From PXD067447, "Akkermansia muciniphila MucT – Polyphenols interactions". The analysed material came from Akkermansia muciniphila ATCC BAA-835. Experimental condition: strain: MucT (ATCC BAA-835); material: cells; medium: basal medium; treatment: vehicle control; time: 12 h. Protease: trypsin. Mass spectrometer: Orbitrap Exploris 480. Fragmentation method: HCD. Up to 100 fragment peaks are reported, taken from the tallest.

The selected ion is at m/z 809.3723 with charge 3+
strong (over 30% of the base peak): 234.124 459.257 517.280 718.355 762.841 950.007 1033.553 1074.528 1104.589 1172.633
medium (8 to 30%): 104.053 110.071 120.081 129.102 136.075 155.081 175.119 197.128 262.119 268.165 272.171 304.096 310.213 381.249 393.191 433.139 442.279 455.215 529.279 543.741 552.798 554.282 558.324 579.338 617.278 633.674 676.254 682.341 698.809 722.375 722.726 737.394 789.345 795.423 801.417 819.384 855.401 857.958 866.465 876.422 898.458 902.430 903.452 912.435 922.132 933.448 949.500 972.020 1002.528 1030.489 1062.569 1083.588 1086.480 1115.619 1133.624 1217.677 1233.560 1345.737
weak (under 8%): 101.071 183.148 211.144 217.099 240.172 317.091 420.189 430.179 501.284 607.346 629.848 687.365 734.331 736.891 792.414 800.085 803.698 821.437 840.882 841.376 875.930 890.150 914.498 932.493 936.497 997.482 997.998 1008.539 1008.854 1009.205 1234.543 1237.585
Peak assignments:
y1 +R: 175.119
y3 +SM: 393.191
y6 +PLD: 718.355
y8 +GH: 912.435
y9 +C[Propionamide]: 1086.480
y9 2+: 543.741
y10 +F: 1233.560
y10 2+: 617.278
y11 2+ +Y: 698.809
y12 2+ +A: 734.331
y13 2+ +G: 762.841
y14 2+ +L: 819.384
y15 2+ +L: 875.930
y17 2+ +KD: 997.482
b3 +MGD: 304.096
b4 +E: 433.139
b6 +KD: 676.254
b7 +L: 789.345
b8 +L: 902.430
b10 +GA: 1030.489
precursor-NH3 3+: 803.698
imm M: 104.053
imm H: 110.071
imm F: 120.081
imm Y: 136.075
Candidates, best first: {"MGDEKDLLGAYFC[Propionamide]GHPLDSMR": "90%"}
Modifications: propionamide on C13 | Calculated mass: 2425.0865 Da | Precursor error: +3.5 ppm | Matched intensity: 27% | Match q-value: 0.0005 | Protein match: DNA polymerase III subunit alpha (Amuc_0374, B2UNA1) | Residues: 965-985 | Taxon: Akkermansia muciniphila